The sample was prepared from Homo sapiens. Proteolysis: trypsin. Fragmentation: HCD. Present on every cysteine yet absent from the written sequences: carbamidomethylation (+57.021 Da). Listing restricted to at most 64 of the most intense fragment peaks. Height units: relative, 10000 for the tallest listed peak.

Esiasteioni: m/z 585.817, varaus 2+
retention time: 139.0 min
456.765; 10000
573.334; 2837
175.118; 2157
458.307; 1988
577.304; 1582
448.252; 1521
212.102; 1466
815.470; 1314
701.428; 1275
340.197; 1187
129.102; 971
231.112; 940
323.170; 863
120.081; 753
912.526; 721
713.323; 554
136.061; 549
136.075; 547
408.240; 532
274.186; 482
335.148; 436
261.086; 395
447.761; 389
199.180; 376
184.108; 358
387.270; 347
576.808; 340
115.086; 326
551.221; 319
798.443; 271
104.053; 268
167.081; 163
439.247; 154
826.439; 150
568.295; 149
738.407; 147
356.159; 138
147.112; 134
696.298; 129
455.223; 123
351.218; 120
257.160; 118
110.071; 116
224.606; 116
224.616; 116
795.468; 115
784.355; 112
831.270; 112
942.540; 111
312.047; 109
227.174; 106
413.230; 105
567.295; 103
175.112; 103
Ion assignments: 175.118 -> y1+ | 274.186 -> y2+ | 387.270 -> y3+ | 458.307 -> y4+ | 573.334 -> y5+ | 701.428 -> y6+ | 351.218 -> y6++ | 815.470 -> y7+ | 408.240 -> y7++ | 912.526 -> y8+ | 456.765 -> y8++ | 356.159 -> b3+ | 713.323 -> b6+ | 784.355 -> b7+ | 257.160 -> y2-NH3+ | 798.443 -> y7-NH3+ | 447.761 -> y8-H2O++ | 448.252 -> y8-NH3++ | 696.298 -> b6-NH3+ | 231.112 -> a2+ | 576.808 -> prec-H2O++ | 577.304 -> prec-NH3++ | 184.108 -> PN-CO internal | 212.102 -> PN internal | 340.197 -> PNK internal | 455.223 -> PNKD internal | 120.081 -> imm(F)
Top hit: (-17.03)-QFPNKDALVR, 0.99
Modifications: cyclisation to pyroglutamate on the N-terminus
Molecular formula: C53H83N15O15
Theoretical neutral mass: 1169.6193 Da
Share of listed intensity explained: 82%
Cleavages seen: 8 of 9
Protein match: RNA-binding protein 5 (RBM5, P52756)
Neutral mass: 1169.619 Da
Residues whose order the peaks leave open: Q1-F2